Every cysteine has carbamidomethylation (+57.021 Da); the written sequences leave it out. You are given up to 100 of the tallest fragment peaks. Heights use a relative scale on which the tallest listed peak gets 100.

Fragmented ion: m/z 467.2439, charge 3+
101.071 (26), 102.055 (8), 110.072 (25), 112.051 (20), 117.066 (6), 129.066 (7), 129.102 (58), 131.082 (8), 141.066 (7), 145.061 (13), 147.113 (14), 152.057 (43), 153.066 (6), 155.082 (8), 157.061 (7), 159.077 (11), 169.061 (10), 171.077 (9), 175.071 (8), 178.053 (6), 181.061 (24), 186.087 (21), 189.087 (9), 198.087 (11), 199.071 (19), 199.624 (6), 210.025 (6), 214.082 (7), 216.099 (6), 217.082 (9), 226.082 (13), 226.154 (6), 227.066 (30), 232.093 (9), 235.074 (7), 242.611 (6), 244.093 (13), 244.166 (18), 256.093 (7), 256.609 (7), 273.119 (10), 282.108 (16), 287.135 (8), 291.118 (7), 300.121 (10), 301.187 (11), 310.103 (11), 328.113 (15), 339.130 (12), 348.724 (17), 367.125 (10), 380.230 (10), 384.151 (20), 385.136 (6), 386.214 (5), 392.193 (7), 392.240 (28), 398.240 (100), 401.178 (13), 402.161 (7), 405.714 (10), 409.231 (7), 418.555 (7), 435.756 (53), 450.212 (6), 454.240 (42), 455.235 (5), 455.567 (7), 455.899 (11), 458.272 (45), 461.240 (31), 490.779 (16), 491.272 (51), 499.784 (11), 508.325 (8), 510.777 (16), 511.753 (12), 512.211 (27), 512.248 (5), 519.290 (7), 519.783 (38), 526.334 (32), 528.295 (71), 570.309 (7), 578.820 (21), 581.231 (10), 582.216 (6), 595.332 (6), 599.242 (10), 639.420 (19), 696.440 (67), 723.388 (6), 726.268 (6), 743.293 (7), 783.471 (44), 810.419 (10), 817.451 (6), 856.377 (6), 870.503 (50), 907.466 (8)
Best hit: QDTGQSSGLKPGPK 99%
Backbone bonds with an ion: 12 of 13; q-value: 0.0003; Observed mass: 1398.710 Da; Order not shown by the fragments: Q1-D2
Interpreted peaks:
ion	m/z
a1	101.071
internal-SG-CO	117.066
y1-H2O	129.102
internal-TG-CO	131.082
internal-TG-H2O	141.066
internal-SG	145.061
y1	147.113
internal-PG	155.082
internal-SS-H2O	157.061
internal-TG	159.077
internal-SS	175.071
internal-GQ	186.087
internal-DT-CO	189.087
internal-DT-H2O	199.071
y4²⁺	199.624
internal-SSG-H2O	214.082
a2	216.099
internal-DT	217.082
b2-H2O	226.082
y2-H2O	226.154
b2-NH3	227.066
internal-SSG	232.093
b2	244.093
y2	244.166
internal-GQS	273.119
internal-TGQ	287.135
y3	301.187
b3-NH3	328.113
y7²⁺	348.724
y4-H2O	380.230
b4-H2O	384.151
b4-NH3	385.136
y12³⁺	386.214
y8²⁺	392.240
y4	398.240
b4	402.161
y9²⁺	435.756
precursor-H2O³⁺	461.240
y10-H2O²⁺	490.779
y10-NH3²⁺	491.272
y10²⁺	499.784
b5-H2O	512.211
y11-H2O²⁺	519.290
y11-NH3²⁺	519.783
y5	526.334
y11²⁺	528.295
y12-NH3²⁺	570.309
y12²⁺	578.820
b6-H2O	599.242
y6	639.420
y7	696.440
b8-H2O	743.293
y8	783.471
b9-H2O	856.377
y9	870.503

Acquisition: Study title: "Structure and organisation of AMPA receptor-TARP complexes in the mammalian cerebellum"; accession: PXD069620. Species: Sus scrofa domesticus. Conditions of this sample: material: cerebellar synaptosome AMPA receptor complexes; treatment: GluA4 nanobody (Nb74) pull-down. Peptides were produced with trypsin as the protease. Acquired on Q Exactive Plus with HCD.